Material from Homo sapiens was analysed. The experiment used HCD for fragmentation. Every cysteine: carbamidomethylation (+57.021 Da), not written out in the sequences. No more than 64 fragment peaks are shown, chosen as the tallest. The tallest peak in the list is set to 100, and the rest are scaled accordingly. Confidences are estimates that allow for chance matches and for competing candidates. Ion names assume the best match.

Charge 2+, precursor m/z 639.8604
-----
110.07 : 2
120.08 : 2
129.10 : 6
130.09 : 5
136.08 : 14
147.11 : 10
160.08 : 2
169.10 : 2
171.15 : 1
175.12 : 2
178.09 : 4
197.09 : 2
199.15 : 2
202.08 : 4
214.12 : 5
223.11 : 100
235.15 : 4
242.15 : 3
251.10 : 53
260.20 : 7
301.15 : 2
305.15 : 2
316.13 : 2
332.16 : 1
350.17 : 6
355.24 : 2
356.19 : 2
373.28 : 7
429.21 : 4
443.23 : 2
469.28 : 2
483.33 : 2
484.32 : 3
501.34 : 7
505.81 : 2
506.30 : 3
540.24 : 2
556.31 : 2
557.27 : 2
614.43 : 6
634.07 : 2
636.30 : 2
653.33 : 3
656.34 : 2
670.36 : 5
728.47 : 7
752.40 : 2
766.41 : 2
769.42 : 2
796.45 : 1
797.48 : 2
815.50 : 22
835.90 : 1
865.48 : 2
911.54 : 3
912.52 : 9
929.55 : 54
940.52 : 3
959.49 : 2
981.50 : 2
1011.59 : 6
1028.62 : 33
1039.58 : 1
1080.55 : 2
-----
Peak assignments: 147.11 y1, 260.20 y2, 373.28 y3, 501.34 y4, 614.43 y5, 728.47 y6, 815.50 y7, 929.55 y8, 1028.62 y9, 251.10 b2, 350.17 b3, 129.10 y1-H2O, 130.09 y1-NH3, 483.33 y4-H2O, 484.32 y4-NH3, 911.54 y8-H2O, 912.52 y8-NH3, 1011.59 y9-NH3, 505.81 y9-H2O++, 506.30 y9-NH3++, 332.16 b3-H2O, 223.11 a2, 202.08 int(NS), 214.12 int(VN), 242.15 int(LQ), 301.15 int(VNS), 316.13 int(NSN), 355.24 int(LQL), 356.19 int(NLQ), 429.21 int(NSNL), 443.23 int(SNLQ), 469.28 int(NLQL), 136.08 Imm-Y
Candidates: {"SYVNSNLQLLK": 0.99}
PTMs: none; Chemical formula: C57H95N15O18; Share of listed intensity explained: 86%; Taxon: Homo sapiens; Observed mass: 1277.706 Da